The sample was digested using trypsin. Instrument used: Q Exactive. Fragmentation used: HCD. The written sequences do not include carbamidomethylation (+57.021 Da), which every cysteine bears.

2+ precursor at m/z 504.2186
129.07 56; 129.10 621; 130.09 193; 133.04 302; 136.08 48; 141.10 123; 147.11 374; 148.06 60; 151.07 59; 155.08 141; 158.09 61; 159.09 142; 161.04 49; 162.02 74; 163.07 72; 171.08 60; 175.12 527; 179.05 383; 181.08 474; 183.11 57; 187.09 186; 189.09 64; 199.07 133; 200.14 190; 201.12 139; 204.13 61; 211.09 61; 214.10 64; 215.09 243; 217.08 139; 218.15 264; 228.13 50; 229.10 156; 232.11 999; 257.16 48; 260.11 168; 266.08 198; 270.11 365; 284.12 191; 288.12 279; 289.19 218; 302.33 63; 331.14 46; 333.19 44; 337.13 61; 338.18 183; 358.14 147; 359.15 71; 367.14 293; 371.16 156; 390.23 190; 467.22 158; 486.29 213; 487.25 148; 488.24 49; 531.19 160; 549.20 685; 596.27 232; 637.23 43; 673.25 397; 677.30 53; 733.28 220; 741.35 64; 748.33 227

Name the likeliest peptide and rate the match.
CVAKPGESC, firm

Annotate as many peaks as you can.
a1 133.04
y1-H2O 161.04
y1 179.05
a2 232.11
b2 260.11
y2 266.08
internal PGE 284.12
b3 331.14
internal PGES 371.16
y5-H2O 531.19
y5 549.20
y7 748.33

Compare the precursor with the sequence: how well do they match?
From the calculated m/z, 504.2179, an error of +1.4 ppm follows.

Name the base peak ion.
The identity of the m/z 232.11 peak is a2: the first 2 residues (CV), charge 1+, minus CO.